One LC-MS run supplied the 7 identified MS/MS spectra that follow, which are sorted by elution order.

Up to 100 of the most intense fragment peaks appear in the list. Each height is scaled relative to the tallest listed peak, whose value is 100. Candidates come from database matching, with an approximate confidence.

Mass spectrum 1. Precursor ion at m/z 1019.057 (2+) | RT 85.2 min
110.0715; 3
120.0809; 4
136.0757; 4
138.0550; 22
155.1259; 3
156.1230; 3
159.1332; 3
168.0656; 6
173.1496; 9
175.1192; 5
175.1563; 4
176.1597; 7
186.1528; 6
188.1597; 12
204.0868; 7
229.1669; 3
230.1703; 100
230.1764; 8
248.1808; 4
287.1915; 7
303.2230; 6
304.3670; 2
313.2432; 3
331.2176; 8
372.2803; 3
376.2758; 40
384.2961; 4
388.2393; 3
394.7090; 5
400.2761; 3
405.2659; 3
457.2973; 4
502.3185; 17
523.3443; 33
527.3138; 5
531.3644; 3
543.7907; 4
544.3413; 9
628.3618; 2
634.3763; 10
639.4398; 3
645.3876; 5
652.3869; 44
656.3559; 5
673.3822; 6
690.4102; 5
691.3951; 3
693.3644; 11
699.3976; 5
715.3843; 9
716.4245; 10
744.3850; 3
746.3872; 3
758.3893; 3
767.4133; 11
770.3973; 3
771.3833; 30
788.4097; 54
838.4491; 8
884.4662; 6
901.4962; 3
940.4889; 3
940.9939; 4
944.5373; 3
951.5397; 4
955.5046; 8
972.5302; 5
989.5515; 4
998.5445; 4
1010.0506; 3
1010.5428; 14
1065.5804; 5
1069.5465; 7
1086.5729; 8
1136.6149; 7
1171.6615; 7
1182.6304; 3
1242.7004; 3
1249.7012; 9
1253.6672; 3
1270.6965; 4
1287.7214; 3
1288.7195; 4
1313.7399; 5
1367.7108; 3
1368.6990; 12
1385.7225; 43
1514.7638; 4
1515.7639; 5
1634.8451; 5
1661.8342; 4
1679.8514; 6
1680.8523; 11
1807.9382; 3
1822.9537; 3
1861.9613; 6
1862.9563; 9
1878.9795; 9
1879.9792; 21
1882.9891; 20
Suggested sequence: (+229.16)-TGREDIANLADEFK(+229.16), 99%
Protein match: Aconitate hydratase, mitochondrial (ACO2, Q99798)
Precursor neutral mass: 2036.099 Da
Fragment matches: 376.2758 is y1 +K(+229.16); 523.3443 is y2 +F; 652.3869 is y3 +E; 767.4133 is y4 +D; 838.4491 is y5 +A; 951.5397 is y6 +L; 1065.5804 is y7 +N; 1136.6149 is y8 +A; 1249.7012 is y9 +I; 331.2176 is b1 +(+229.16)-T; 388.2393 is b2 +G; 544.3413 is b3 +R; 673.3822 is b4 +E; 788.4097 is b5 +D; 901.4962 is b6 +I; 972.5302 is b7 +A; 1086.5729 is b8 +N; 543.7907 is b8 2+; 1270.6965 is b10 +LA; 1385.7225 is b11 +D; 693.3644 is b11 2+; 1514.7638 is b12 +E; 1661.8342 is b13 +F; 634.3763 is y3-H2O; 527.3138 is b3-NH3; 656.3559 is b4-NH3; 770.3973 is b5-H2O; 771.3833 is b5-NH3; 884.4662 is b6-NH3; 955.5046 is b7-NH3; 1069.5465 is b8-NH3; 1182.6304 is b9-NH3; 1253.6672 is b10-NH3; 1367.7108 is b11-H2O; 1368.6990 is b11-NH3; 303.2230 is a1; 645.3876 is a4; 944.5373 is a7; 1242.7004 is a10; 1010.0506 is precursor-H2O 2+; 1010.5428 is precursor-NH3 2+; 120.0809 is imm. F; 230.1703 is whole tag; 1515.7639 is b12 isotope

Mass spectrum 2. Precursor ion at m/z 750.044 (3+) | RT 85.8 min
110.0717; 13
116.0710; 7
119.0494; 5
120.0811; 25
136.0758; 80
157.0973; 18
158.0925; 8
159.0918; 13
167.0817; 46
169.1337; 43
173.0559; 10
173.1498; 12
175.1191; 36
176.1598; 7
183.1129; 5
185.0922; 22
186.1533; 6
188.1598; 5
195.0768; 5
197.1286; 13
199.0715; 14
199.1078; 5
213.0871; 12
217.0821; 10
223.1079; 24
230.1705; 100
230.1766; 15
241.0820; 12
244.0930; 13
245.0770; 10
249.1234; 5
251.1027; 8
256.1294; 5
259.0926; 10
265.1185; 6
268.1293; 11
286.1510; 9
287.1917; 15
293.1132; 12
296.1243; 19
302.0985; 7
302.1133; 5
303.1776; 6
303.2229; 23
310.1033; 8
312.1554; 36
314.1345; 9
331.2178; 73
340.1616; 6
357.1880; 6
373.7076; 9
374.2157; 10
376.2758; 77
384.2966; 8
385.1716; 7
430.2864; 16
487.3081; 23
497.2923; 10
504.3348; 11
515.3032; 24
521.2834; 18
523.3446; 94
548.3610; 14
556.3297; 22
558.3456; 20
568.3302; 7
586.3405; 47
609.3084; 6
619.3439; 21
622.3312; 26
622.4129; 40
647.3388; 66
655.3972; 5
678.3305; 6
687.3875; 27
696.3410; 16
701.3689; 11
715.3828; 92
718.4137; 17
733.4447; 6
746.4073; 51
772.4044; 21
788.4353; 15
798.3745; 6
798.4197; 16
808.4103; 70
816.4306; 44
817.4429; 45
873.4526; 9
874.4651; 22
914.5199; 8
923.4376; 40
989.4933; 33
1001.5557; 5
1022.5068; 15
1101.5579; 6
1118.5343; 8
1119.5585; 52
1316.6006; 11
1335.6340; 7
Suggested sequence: (+229.16)-TPSAETPSEPVDWTFAQR, 99%
Protein match: Kinesin-like protein KIF1B (KIF1B, O60333)
Precursor neutral mass: 2247.110 Da
Fragment matches: 175.1191 is y1 +R; 303.1776 is y2 +Q; 374.2157 is y3 +A; 521.2834 is y4 +F; 622.3312 is y5 +T; 808.4103 is y6 +W; 923.4376 is y7 +D; 1022.5068 is y8 +V; 1119.5585 is y9 +P; 1335.6340 is y11 +SE; 331.2178 is b1 +(+229.16)-T; 515.3032 is b3 +PS; 586.3405 is b4 +A; 715.3828 is b5 +E; 816.4306 is b6 +T; 158.0925 is y1-NH3; 286.1510 is y2-NH3; 357.1880 is y3-NH3; 1101.5579 is y9-H2O; 497.2923 is b3-H2O; 568.3302 is b4-H2O; 798.4197 is b6-H2O; 303.2229 is a1; 487.3081 is a3; 558.3456 is a4; 687.3875 is a5; 788.4353 is a6; 256.1294 is int PSA; 296.1243 is int PSE-H2O; 312.1554 is int PVD; 314.1345 is int PSE; 385.1716 is int PSAE; 120.0811 is imm. F; 159.0918 is imm. W; 230.1705 is whole tag

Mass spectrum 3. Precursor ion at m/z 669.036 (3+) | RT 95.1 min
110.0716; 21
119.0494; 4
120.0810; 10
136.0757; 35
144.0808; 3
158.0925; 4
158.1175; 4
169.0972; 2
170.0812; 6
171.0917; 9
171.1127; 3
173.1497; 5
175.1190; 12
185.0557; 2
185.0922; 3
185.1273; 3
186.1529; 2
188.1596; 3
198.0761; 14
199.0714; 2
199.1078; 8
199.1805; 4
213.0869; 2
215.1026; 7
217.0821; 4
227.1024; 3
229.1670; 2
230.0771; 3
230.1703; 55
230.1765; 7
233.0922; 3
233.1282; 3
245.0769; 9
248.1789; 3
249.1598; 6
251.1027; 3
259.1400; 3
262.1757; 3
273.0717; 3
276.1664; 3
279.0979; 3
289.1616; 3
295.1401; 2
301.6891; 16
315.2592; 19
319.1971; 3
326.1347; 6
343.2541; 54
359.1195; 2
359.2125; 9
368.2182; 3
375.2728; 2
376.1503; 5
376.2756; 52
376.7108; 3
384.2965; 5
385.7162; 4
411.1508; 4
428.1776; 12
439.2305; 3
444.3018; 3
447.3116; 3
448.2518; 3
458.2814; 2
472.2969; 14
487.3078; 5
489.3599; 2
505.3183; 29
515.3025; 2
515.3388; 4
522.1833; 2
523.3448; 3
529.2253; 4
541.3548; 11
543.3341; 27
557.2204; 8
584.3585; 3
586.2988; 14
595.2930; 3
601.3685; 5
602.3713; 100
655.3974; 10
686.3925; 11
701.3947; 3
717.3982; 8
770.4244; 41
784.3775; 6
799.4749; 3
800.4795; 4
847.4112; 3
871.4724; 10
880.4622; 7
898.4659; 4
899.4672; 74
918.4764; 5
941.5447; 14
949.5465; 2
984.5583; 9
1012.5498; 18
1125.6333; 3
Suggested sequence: (+229.16)-IPTNDELLYDPEK(+229.16), 99%
Protein match: E2F-associated phosphoprotein (EAPP, Q56P03)
Precursor neutral mass: 2004.086 Da
Fragment matches: 376.2756 is y1 +K(+229.16); 505.3183 is y2 +E; 602.3713 is y3 +P; 301.6891 is y3 2+; 717.3982 is y4 +D; 880.4622 is y5 +Y; 343.2541 is b1 +(+229.16)-I; 541.3548 is b3 +PT; 655.3974 is b4 +N; 770.4244 is b5 +D; 899.4672 is b6 +E; 1012.5498 is b7 +L; 1125.6333 is b8 +L; 487.3078 is y2-H2O; 584.3585 is y3-H2O; 523.3448 is b3-H2O; 315.2592 is a1; 871.4724 is a6; 984.5583 is a7; 171.1127 is int PT-CO; 185.0922 is int DP-CO; 199.1078 is int PT; 213.0869 is int DP; 217.0821 is int DE-CO; 227.1024 is int PE; 230.0771 is int ND; 245.0769 is int DE; 251.1027 is int YD-CO; 279.0979 is int YD; 359.1195 is int NDE; 376.1503 is int YDP; 428.1776 is int PTND; 557.2204 is int PTNDE; 136.0757 is imm. Y; 230.1703 is whole tag

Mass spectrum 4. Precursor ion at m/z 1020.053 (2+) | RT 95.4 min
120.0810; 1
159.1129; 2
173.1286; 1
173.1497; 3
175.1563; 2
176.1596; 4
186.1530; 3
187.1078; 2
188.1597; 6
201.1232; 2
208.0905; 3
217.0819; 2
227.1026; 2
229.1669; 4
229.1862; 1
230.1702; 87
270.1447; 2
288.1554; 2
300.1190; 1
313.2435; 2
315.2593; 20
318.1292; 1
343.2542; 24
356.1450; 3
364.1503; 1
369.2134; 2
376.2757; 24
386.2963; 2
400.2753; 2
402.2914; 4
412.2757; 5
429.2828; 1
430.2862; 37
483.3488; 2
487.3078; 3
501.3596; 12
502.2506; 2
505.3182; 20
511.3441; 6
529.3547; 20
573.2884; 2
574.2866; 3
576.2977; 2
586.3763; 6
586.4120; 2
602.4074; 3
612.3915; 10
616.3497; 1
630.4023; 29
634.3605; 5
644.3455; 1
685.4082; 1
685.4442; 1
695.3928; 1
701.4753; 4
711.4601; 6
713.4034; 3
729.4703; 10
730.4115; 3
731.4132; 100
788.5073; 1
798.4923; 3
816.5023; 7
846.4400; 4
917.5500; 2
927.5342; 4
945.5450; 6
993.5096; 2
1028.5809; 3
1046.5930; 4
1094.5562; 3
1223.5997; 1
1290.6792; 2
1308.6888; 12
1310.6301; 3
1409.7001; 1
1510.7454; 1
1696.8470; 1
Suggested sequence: (+229.16)-ISVTVSETFDPEEK(+229.16), 99%
Protein match: Mucin-13 (MUC13, Q9H3R2)
Precursor neutral mass: 2038.091 Da
Fragment matches: 376.2757 is y1 +K(+229.16); 505.3182 is y2 +E; 634.3605 is y3 +E; 731.4132 is y4 +P; 846.4400 is y5 +D; 993.5096 is y6 +F; 1094.5562 is y7 +T; 1223.5997 is y8 +E; 1310.6301 is y9 +S; 1409.7001 is y10 +V; 1510.7454 is y11 +T; 1696.8470 is y13 +SV; 343.2542 is b1 +(+229.16)-I; 430.2862 is b2 +S; 529.3547 is b3 +V; 630.4023 is b4 +T; 729.4703 is b5 +V; 816.5023 is b6 +S; 945.5450 is b7 +E; 1046.5930 is b8 +T; 1308.6888 is b10 +FD; 487.3078 is y2-H2O; 616.3497 is y3-H2O; 713.4034 is y4-H2O; 412.2757 is b2-H2O; 511.3441 is b3-H2O; 612.3915 is b4-H2O; 711.4601 is b5-H2O; 798.4923 is b6-H2O; 927.5342 is b7-H2O; 1028.5809 is b8-H2O; 1290.6792 is b10-H2O; 315.2593 is a1; 402.2914 is a2; 501.3596 is a3; 602.4074 is a4; 701.4753 is a5; 788.5073 is a6; 917.5500 is a7; 159.1129 is int SV-CO; 173.1286 is int VT-CO; 187.1078 is int SV; 201.1232 is int VT; 217.0819 is int SE; 227.1026 is int PE; 270.1447 is int SVT-H2O; 288.1554 is int SVT; 300.1190 is int SET-H2O; 318.1292 is int SET; 356.1450 is int PEE; 364.1503 is int TFD; 120.0810 is imm. F; 230.1702 is whole tag

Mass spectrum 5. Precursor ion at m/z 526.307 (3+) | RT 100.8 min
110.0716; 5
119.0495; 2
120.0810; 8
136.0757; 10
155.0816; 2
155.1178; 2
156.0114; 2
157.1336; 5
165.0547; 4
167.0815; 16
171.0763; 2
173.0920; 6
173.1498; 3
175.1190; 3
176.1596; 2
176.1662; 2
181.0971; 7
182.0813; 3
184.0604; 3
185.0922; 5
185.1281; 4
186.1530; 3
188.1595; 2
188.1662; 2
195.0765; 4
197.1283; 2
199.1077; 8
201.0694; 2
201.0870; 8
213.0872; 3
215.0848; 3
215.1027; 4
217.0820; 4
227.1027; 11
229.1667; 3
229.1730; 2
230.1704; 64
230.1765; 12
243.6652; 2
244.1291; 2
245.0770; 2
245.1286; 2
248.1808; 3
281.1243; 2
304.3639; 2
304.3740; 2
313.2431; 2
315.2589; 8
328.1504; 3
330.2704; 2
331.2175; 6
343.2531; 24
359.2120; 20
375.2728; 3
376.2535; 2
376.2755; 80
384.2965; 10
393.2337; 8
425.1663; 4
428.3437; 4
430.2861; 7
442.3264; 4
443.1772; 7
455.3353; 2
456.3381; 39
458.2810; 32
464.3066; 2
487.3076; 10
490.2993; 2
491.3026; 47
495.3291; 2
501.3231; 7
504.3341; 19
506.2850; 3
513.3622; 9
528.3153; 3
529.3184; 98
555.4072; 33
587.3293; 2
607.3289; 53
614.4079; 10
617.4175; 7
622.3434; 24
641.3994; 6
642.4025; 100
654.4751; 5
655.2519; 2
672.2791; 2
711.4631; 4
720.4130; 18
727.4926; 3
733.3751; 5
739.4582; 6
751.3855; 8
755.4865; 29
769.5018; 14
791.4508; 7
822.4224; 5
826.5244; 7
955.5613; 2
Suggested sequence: (+229.16)-EVALLAEMDK(+229.16), 99%
Protein match: Spermatogenesis-associated serine-rich protein 2 (SPATS2, Q86XZ4)
Precursor neutral mass: 1575.899 Da
Fragment matches: 376.2755 is y1 +K(+229.16); 491.3026 is y2 +D; 622.3434 is y3 +M; 751.3855 is y4 +E; 822.4224 is y5 +A; 359.2120 is b1 +(+229.16)-E; 458.2810 is b2 +V; 529.3184 is b3 +A; 642.4025 is b4 +L; 755.4865 is b5 +L; 826.5244 is b6 +A; 955.5613 is b7 +E; 733.3751 is y4-H2O; 331.2175 is a1; 430.2861 is a2; 501.3231 is a3; 614.4079 is a4; 727.4926 is a5; 157.1336 is int AL-CO; 173.0920 is int AE-CO; 185.1281 is int AL; 201.0870 is int AE; 230.1704 is whole tag

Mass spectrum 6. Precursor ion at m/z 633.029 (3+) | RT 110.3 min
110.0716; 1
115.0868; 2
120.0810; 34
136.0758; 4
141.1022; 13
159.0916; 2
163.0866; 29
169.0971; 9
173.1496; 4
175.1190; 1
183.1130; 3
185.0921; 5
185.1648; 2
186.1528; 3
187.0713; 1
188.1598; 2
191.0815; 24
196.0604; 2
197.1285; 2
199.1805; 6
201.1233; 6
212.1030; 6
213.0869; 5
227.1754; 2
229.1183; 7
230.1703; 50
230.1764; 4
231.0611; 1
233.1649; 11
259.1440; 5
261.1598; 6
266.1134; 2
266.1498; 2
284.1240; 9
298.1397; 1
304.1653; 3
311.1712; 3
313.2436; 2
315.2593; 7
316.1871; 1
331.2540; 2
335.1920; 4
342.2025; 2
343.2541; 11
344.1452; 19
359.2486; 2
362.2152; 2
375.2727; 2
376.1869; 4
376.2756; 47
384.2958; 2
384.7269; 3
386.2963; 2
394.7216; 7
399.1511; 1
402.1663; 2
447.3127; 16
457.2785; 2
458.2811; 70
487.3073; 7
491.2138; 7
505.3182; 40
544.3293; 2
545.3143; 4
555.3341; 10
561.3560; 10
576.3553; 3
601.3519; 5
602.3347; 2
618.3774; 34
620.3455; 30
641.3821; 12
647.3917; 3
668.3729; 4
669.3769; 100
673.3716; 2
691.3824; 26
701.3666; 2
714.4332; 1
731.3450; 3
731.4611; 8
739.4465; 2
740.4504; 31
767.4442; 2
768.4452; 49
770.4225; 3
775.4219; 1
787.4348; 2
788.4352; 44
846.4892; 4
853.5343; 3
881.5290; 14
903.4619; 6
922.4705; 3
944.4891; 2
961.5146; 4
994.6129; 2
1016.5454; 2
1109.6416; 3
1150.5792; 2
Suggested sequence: (+229.16)-IDPNVLLDPADEK(+229.16), 99%
Protein match: RNA polymerase II-associated factor 1 homolog (PAF1, Q8N7H5)
Precursor neutral mass: 1896.065 Da
Fragment matches: 376.2756 is y1 +K(+229.16); 505.3182 is y2 +E; 620.3455 is y3 +D; 691.3824 is y4 +A; 788.4352 is y5 +P; 394.7216 is y5 2+; 903.4619 is y6 +D; 1016.5454 is y7 +L; 343.2541 is b1 +(+229.16)-I; 458.2811 is b2 +D; 555.3341 is b3 +P; 669.3769 is b4 +N; 768.4452 is b5 +V; 881.5290 is b6 +L; 994.6129 is b7 +L; 1109.6416 is b8 +D; 359.2486 is y1-NH3; 487.3073 is y2-H2O; 602.3347 is y3-H2O; 673.3716 is y4-H2O; 770.4225 is y5-H2O; 315.2593 is a1; 641.3821 is a4; 740.4504 is a5; 853.5343 is a6; 141.1022 is int PA-CO; 169.0971 is int PA; 185.0921 is int DP-CO; 187.0713 is int AD; 199.1805 is int LL-CO; 201.1233 is int LD-CO; 212.1030 is int PN; 213.0869 is int DP; 227.1754 is int LL; 229.1183 is int LD; 284.1240 is int DPA; 311.1712 is int PNV; 342.2025 is int LLD; 399.1511 is int DPAD; 230.1703 is whole tag
Likely also present: (+229.16)-SLDFTELDVAAEK(+229.16) [z=3] - 545.3143 is b3; 576.3553 is y3; 647.3917 is y4; 922.4705 is b6; 1150.5792 is b8

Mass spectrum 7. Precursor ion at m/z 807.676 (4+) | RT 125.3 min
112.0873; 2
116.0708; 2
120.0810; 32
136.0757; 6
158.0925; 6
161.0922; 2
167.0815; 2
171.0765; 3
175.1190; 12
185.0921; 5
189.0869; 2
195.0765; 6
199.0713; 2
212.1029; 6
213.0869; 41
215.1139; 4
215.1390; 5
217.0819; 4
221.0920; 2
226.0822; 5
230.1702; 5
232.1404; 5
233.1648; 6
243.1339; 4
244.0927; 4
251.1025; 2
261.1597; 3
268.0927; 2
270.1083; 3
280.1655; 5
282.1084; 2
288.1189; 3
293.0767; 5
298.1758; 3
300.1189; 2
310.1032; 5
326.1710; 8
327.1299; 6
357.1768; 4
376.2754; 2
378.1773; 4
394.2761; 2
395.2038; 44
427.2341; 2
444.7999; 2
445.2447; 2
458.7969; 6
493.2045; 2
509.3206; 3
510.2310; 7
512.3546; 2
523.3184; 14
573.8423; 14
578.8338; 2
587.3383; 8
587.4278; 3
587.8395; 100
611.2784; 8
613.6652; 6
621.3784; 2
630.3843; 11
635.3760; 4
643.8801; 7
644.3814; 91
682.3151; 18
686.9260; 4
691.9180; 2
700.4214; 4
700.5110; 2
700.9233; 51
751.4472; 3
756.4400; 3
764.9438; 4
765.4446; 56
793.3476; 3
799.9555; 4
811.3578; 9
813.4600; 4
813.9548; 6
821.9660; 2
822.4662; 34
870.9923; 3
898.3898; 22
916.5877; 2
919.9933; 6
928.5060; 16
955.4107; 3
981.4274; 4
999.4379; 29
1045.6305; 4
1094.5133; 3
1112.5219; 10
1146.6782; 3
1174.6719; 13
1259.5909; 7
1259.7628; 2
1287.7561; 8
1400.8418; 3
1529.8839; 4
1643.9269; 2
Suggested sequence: (+229.16)-K(+229.16)LSEEEILENPDLFLTSEATDYGR, 99%
Protein match: Reticulocalbin-2 (RCN2, Q14257)
Precursor neutral mass: 3226.675 Da
Fragment matches: 175.1190 is y1 +R; 232.1404 is y2 +G; 395.2038 is y3 +Y; 510.2310 is y4 +D; 611.2784 is y5 +T; 682.3151 is y6 +A; 811.3578 is y7 +E; 898.3898 is y8 +S; 999.4379 is y9 +T; 1112.5219 is y10 +L; 1259.5909 is y11 +F; 587.4278 is b1 +(+229.16)-K(+229.16); 700.5110 is b2 +L; 394.2761 is b3 2+ +S; 916.5877 is b4 +E; 458.7969 is b4 2+; 1045.6305 is b5 +E; 523.3184 is b5 2+; 1174.6719 is b6 +E; 587.8395 is b6 2+; 1287.7561 is b7 +I; 644.3814 is b7 2+; 1400.8418 is b8 +L; 700.9233 is b8 2+; 1529.8839 is b9 +E; 765.4446 is b9 2+; 1643.9269 is b10 +N; 822.4662 is b10 2+; 870.9923 is b11 2+ +P; 928.5060 is b12 2+ +D; 158.0925 is y1-NH3; 215.1139 is y2-NH3; 378.1773 is y3-NH3; 493.2045 is y4-NH3; 793.3476 is y7-H2O; 981.4274 is y9-H2O; 1094.5133 is y10-H2O; 578.8338 is b6-H2O 2+; 635.3760 is b7-H2O 2+; 691.9180 is b8-H2O 2+; 756.4400 is b9-H2O 2+; 813.4600 is b10-H2O 2+; 813.9548 is b10-NH3 2+; 919.9933 is b12-NH3 2+; 1146.6782 is a6; 1259.7628 is a7; 161.0922 is int TS-CO; 171.0765 is int TS-H2O; 185.0921 is int PD-CO; 189.0869 is int TS; 199.0713 is int SE-H2O; 212.1029 is int NP; 213.0869 is int PD; 215.1390 is int LT; 217.0819 is int SE; 221.0920 is int YG; 226.0822 is int EN-H2O; 233.1648 is int LF-CO; 243.1339 is int EI; 244.0927 is int EN; 261.1597 is int LF; 270.1083 is int SEA-H2O; 288.1189 is int SEA; 326.1710 is int PDL; 327.1299 is int NPD; 357.1768 is int LEN; 112.0873 is imm. R-NH3; 120.0810 is imm. F; 136.0757 is imm. Y; 230.1702 is whole tag

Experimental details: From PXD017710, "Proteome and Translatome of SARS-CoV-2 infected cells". The biological material was derived from Homo sapiens. Sample conditions: run type: fraction series; material: cells; fraction: 3. Digestion protease: trypsin. For these measurements the instrument was Q Exactive HF and fragmentation was done by HCD.